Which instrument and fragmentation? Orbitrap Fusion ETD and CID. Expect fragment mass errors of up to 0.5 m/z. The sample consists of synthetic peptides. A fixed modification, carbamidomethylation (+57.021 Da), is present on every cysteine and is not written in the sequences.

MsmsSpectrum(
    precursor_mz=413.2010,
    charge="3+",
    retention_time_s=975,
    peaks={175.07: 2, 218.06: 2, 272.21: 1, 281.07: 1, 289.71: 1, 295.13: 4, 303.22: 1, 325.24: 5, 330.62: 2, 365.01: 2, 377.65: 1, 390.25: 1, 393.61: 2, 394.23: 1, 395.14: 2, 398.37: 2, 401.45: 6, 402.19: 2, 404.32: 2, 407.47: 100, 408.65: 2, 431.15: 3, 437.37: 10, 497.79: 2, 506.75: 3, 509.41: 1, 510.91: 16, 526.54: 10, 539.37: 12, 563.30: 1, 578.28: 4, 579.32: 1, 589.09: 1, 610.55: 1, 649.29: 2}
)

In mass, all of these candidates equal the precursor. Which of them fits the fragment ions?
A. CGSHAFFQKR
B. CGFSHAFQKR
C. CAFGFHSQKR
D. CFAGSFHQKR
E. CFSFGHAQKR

Result: B, CGFSHAFQKR. Matched b and y fragment ions: 11 for A, 17 for B, 6 for C, 6 for D and 6 for E.

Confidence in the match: almost certain
Fragment annotation:
295.13	b5++
325.24	y5++
330.62	b6++
365.01	b3
393.61	y6++
395.14	b7-H2O++
407.47	prec-H2O+++
431.15	y3
437.37	y7++
510.91	y8++
539.37	y9++
578.28	y4
579.32	y4 M+1
649.29	y5